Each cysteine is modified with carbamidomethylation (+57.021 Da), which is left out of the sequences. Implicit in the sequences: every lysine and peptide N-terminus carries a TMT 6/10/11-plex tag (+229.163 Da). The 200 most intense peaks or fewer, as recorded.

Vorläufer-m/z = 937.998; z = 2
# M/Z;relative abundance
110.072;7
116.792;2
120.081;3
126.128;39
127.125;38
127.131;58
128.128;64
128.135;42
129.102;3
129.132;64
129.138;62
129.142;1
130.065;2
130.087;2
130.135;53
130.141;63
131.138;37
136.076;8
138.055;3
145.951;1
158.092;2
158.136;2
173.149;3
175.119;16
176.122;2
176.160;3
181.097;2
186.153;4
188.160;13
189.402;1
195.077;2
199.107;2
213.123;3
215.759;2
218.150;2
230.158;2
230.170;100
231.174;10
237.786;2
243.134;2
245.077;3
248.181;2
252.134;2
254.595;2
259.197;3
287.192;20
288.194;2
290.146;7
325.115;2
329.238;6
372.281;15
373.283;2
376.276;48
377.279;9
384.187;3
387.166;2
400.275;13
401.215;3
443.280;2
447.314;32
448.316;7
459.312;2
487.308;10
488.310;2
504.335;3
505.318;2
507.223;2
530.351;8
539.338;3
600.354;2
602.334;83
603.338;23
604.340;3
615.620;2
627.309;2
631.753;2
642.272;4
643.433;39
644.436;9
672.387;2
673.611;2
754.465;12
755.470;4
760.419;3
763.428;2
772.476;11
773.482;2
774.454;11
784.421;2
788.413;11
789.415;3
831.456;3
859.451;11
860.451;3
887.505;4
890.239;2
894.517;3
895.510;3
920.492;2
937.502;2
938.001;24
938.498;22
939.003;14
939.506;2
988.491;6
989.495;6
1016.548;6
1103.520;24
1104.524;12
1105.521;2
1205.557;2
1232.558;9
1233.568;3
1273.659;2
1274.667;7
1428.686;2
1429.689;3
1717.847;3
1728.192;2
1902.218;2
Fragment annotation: y1 +K at 376.276, y2 +A at 447.314, y4 +PV at 643.433, y5 +E at 772.476, y6 +D at 887.505, y7 +E at 1016.548, y9 +WA at 1273.659, b1 +G at 287.192, b2 +L at 400.275, b3 +S at 487.308, b4 +D at 602.334, b5 +W at 788.413, b6 +A at 859.451, b7 +E at 988.491, b8 +D at 1103.520, b9 +E at 1232.558, b11 +PV at 1428.686, y5-H2O at 754.465, a1 at 259.197, a2 at 372.281, a3 at 459.312, a5 at 760.419, a6 at 831.456, p 2+ at 938.001, internal ED at 245.077, internal WAE at 387.166, tag ion at 230.170, reporter at 126.128, reporter at 127.125, reporter at 127.131, reporter at 128.128, reporter at 128.135, reporter at 129.132, reporter at 129.138, reporter at 129.142, reporter at 130.135, reporter at 130.141, reporter at 131.138, tag ion isotope at 231.174, b1 isotope at 288.194, a2 isotope at 373.283, y1 isotope at 377.279, y2 isotope at 448.316, b3 isotope at 488.310, b4 isotope at 603.338, b4 2nd isotope at 604.340, y4 isotope at 644.436, y5-H2O isotope at 755.470, y5 isotope at 773.482, b5 isotope at 789.415, b6 isotope at 860.451, p 2+ isotope at 938.498, p 2+ 2nd isotope at 939.003, p 2+ 3rd isotope at 939.506, b7 isotope at 989.495, b8 isotope at 1104.524, b8 2nd isotope at 1105.521, b9 isotope at 1233.568, b11 isotope at 1429.689
Candidate: GLSDWAEDEPVAK (secure, 99%)
PTMs: only the fixed ones
Calculated monoisotopic mass: 1873.9827 Da
Backbone bonds with an ion: 11 of 12
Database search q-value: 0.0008
Organism: Mus musculus
Stretches of unproven order: P10-V11

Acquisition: This one is from Mus musculus. The sample: strain: C57BL/6 background; material: tibialis anterior muscle; health: mixed: healthy and Duchenne muscular dystrophy models; time: 80 weeks of age; multiplexed genotypes: wild type, mdx, mdx52 (3 mice each); fraction: IEF fraction 15. The peptides result from digestion with trypsin. Spectra were acquired by HCD fragmentation; the instrument was Q Exactive.